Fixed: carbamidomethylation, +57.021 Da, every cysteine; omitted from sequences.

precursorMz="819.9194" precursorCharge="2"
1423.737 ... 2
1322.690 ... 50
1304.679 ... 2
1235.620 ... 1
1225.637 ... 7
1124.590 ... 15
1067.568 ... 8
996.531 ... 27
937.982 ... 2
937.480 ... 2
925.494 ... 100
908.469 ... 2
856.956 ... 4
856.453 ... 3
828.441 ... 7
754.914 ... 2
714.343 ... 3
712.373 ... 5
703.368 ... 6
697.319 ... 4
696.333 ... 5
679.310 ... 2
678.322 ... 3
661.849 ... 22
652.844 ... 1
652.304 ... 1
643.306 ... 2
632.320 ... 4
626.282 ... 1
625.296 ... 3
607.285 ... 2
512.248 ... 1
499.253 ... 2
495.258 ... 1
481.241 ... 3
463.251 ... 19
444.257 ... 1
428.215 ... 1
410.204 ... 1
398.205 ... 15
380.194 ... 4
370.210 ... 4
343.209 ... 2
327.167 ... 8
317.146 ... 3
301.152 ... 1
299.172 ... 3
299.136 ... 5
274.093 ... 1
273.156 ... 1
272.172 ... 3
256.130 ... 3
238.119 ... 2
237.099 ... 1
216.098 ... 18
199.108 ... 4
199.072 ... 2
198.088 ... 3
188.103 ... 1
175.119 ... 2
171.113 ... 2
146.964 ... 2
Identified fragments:
175.119 → y1
272.172 → y2
343.209 → y3
444.257 → y4
632.320 → y6
828.441 → y8
925.494 → y9
463.251 → y9²⁺
996.531 → y10
1067.568 → y11
1124.590 → y12
1225.637 → y13
1322.690 → y14
661.849 → y14²⁺
1423.737 → y15
712.373 → y15²⁺
216.098 → b2
317.146 → b3
643.306 → b7
714.343 → b8
908.469 → y9-NH3
1304.679 → y14-H2O
652.844 → y14-H2O²⁺
703.368 → y15-H2O²⁺
198.088 → b2-H2O
199.072 → b2-NH3
299.136 → b3-H2O
625.296 → b7-H2O
626.282 → b7-NH3
696.333 → b8-H2O
697.319 → b8-NH3
188.103 → a2
171.113 → internal TP-CO
199.108 → internal TP
238.119 → internal PTG-H2O
256.130 → internal PTG
301.152 → internal TGAA
327.167 → internal PTGA
398.205 → internal PTGAA
495.258 → internal PTGAAP
Likeliest peptide: NTTPTGAAPPVGMTAPR
P(correct): 0.99
Elemental formula: C69H115N21O23S; Mass error: +2.9 ppm; Matched intensity: 89%; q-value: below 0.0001; Neutral mass: 1637.824 Da; Stretches of unproven order: N1-T2, P10-V11, G12-M13

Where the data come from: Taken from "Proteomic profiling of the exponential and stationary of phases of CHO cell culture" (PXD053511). Biological source: Cricetulus griseus. The sample: strain: CHO-K1GS (non-antibody producing); material: cell pellet; medium: CD FortiCHO with 4 mM L-glutamine; treatment: cycloheximide before harvest; dose: 100 µg/ml for 5 min; time: 96 h (exponential phase). The protein sample was treated with trypsin for digestion. Peptides were fragmented with HCD and the spectra were recorded on Orbitrap Eclipse.